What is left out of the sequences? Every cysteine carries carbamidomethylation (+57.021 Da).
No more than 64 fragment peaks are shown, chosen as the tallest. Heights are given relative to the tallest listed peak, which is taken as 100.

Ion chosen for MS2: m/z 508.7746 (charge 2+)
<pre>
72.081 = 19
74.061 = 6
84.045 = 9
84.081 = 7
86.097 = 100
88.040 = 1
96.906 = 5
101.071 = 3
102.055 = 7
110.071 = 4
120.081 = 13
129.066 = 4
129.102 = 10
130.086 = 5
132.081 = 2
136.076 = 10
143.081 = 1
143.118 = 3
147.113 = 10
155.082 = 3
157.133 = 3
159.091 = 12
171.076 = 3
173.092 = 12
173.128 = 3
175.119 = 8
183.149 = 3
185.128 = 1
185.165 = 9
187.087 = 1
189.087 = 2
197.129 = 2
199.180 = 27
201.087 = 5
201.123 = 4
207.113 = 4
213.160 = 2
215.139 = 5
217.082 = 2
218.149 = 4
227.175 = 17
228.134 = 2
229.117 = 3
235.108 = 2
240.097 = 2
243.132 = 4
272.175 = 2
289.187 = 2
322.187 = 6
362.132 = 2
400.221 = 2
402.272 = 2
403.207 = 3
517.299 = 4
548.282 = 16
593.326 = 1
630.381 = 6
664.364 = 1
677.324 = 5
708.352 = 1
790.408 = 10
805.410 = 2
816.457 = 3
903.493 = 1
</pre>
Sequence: AEWLDLAAK
Estimated confidence: 99%
Competing matches: none
Monoisotopic mass: 1015.5338 Da | Share of listed intensity explained: 47% | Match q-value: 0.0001 | Order not shown by the fragments: A1-E2
What each peak is:
* 147.113 = y1+
* 218.149 = y2+
* 289.187 = y3+
* 402.272 = y4+
* 517.299 = y5+
* 630.381 = y6+
* 816.457 = y7+
* 201.087 = b2+
* 129.102 = y1-H2O+
* 130.086 = y1-NH3+
* 201.123 = y2-NH3+
* 400.221 = y7-NH3++
* 173.092 = a2+
* 84.045 = imm. E-H2O
* 84.081 = imm. K-NH3
* 86.097 = imm. L/I
* 88.040 = imm. D
* 102.055 = imm. E
* 159.091 = imm. W
Apparently also in the isolation window: ILLEPEFR (2+), giving y1+ 175.119, b2+ 227.175, y2+ 322.187, y4+ 548.282, y5+ 677.324, y6+ 790.408, y7+ 903.493

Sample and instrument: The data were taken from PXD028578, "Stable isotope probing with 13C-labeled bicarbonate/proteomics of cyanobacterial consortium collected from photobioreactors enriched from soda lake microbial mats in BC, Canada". Conditions of this sample: organism: cyanobacterial consortium (Candidatus Phormidium alkaliphilum with heterotrophic bacteria); material: cell pellet; treatment: 13C-bicarbonate (2% 13C); setting: stirred photobioreactor, 16:8 h light:dark. For digestion, trypsin was used. Run on Q Exactive, fragmented with HCD.